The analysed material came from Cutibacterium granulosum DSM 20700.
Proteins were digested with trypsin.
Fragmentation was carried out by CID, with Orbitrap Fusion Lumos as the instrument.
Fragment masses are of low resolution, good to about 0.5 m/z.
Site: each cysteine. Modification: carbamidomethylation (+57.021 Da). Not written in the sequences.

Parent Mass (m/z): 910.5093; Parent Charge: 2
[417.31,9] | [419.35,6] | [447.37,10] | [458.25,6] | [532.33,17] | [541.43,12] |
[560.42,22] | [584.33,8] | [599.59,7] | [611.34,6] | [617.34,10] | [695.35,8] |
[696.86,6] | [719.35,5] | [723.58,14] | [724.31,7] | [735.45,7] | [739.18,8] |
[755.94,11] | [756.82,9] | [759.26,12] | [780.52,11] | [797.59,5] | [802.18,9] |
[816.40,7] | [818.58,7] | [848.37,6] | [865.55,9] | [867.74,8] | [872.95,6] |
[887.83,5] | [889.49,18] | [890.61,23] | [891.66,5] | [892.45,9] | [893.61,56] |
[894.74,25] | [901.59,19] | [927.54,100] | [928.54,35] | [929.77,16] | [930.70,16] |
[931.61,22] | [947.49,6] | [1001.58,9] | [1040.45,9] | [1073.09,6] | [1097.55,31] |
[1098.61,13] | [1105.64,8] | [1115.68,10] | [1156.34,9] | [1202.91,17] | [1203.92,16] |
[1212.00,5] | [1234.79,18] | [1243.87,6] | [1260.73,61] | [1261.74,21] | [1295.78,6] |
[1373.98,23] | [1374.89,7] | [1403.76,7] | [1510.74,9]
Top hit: LPVHLYGLPANLDEIR
ID confidence: secure
Modified residues: none
Backbone bonds with an ion: 8 of 15
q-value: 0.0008
Measured neutral mass: 1819.004 Da
Termini: one end was not made by the enzyme
Ions assigned: {"417.31": "y3", "419.35": "a4", "447.37": "b4", "532.33": "y4", "560.42": "b5", "723.58": "b6", "755.94": "y13++", "780.52": "b7", "865.55": "a8", "893.61": "b8", "894.74": "b8 isotope", "901.59": "prec-H2O++", "927.54": "y8", "928.54": "y8 isotope", "1097.55": "y10", "1098.61": "y10 isotope", "1260.73": "y11", "1261.74": "y11 isotope", "1403.76": "b13", "1510.74": "y13"}